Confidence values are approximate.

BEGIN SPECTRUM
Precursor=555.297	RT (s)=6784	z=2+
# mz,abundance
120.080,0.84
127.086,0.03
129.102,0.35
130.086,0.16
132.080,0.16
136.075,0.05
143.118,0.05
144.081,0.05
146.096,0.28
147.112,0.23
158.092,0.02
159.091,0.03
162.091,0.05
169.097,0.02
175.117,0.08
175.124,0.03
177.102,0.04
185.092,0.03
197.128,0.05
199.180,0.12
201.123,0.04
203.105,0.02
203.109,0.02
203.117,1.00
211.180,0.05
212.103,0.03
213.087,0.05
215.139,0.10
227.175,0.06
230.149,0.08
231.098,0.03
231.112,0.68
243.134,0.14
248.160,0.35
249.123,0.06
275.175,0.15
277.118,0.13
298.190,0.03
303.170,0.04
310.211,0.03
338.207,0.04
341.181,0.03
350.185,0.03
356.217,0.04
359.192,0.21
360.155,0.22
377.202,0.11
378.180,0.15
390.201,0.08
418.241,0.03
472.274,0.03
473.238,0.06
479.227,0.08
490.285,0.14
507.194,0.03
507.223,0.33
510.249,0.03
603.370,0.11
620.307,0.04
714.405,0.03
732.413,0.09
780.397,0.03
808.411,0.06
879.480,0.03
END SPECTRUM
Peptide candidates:
  [+26.0157]-FGFEIIETK, strong
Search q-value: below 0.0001; Protein match: N-alpha-acetyltransferase 50 (NAA50, Q9GZZ1); Protein positions: 127-135
Fragment ions: 203.117: a2; 120.080: imm(F); 231.112: b2; 129.102: y1-H2O; 248.160: y2; 507.223: b4; 146.096: a1; 147.112: y1; 359.192: y3-H2O; 130.086: y1-NH3; 378.180: b3; 490.285: y4; 243.134: EI internal; 277.118: FE internal; 199.180: II-CO internal; 377.202: y3; 603.370: y5; 215.139: EI-CO internal; 732.413: y6; 390.201: FEI internal; 230.149: y2-H2O; 479.227: a4; 227.175: II internal; 249.123: FE-CO internal; 213.087: ET-H2O internal; 356.217: EII internal; 620.307: b5; 338.207: EII-H2O internal; 472.274: y4-H2O; 879.480: y7; 350.185: a3; 714.405: y6-H2O; 231.098: ET internal

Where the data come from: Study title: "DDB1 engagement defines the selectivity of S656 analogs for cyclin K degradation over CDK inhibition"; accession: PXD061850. The sample was taken from Homo sapiens. Experimental condition: strain: OCI-AML5; material: cells. The peptides come from proteins digested with trypsin. The fragmentation method was HCD, and the measurements were made on Q Exactive HF.